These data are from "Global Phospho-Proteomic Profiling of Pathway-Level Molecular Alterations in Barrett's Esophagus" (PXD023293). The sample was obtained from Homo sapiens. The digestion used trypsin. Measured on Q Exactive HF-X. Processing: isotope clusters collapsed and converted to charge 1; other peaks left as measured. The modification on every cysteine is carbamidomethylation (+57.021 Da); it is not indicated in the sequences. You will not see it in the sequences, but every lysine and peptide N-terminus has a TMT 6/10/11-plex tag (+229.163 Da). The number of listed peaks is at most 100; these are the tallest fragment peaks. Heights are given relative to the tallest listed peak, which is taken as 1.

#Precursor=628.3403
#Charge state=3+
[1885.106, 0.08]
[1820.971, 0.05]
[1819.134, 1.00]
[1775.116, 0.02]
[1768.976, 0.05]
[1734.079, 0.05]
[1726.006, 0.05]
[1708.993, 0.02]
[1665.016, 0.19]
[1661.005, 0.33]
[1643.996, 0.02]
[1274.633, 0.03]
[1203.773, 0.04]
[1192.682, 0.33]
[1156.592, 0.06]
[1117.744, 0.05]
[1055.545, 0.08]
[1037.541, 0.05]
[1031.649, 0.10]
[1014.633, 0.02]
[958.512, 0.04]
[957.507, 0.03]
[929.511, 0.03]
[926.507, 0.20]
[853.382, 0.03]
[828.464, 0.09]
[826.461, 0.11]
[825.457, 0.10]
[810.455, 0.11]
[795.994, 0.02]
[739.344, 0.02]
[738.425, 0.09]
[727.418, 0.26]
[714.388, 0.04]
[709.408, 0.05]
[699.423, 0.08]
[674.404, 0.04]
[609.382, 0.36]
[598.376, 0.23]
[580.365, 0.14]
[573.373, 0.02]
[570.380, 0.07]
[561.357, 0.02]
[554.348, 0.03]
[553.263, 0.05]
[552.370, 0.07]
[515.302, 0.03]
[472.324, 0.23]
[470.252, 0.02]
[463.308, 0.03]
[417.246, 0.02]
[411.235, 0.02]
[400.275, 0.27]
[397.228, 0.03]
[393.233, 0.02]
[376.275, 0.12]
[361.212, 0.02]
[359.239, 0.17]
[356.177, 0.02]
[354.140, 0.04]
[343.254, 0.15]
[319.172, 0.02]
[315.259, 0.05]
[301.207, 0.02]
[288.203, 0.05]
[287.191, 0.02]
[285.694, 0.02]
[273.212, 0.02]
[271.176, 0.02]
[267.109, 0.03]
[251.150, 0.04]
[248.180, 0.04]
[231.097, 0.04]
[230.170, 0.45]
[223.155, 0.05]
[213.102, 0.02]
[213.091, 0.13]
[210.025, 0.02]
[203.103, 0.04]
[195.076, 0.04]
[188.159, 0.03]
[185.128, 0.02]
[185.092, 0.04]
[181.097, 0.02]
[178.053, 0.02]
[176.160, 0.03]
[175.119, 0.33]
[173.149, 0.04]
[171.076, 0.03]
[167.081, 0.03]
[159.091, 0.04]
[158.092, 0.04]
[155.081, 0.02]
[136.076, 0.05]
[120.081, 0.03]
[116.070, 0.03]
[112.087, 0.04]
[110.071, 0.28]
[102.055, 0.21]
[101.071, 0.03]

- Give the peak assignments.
  * 102.055 = Imm-E
* 110.071 = Imm-H
* 112.087 = Imm-R-NH3
* 155.081 = int GP
* 158.092 = y1-NH3
* 175.119 = y1
* 185.128 = int IA
* 203.103 = int TE-CO
* 223.155 = int HI-CO
* 230.170 = cleaved tag
* 231.097 = int TE
* 251.150 = int HI
* 267.109 = int EH
* 271.176 = y2-NH3
* 288.203 = y2
* 315.259 = a1
* 343.254 = b1
* 354.140 = int SEH
* 359.239 = y3
* 400.275 = b2
* 472.324 = y4
* 570.380 = a4
* 580.365 = b4-H2O
* 598.376 = b4
* 609.382 = y5
* 699.423 = a5
* 709.408 = b5-H2O
* 727.418 = b5
* 738.425 = y6
* 810.455 = b6-H2O
* 825.457 = y7
* 828.464 = b6
* 926.507 = y8
* 929.511 = a7
* 957.507 = b7
* 958.512 = b7 13C
* 1037.541 = y9-H2O
* 1055.545 = y9
* 1156.592 = y10
* 1274.633 = b10

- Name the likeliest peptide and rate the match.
  LGPTETETSEHIAIR, probability 99%

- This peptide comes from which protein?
  Synemin (SYNM, O15061), residues 1406 to 1420.

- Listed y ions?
  y1, y2, y3, y4, y5, y6, y7, y8, y9 and y10.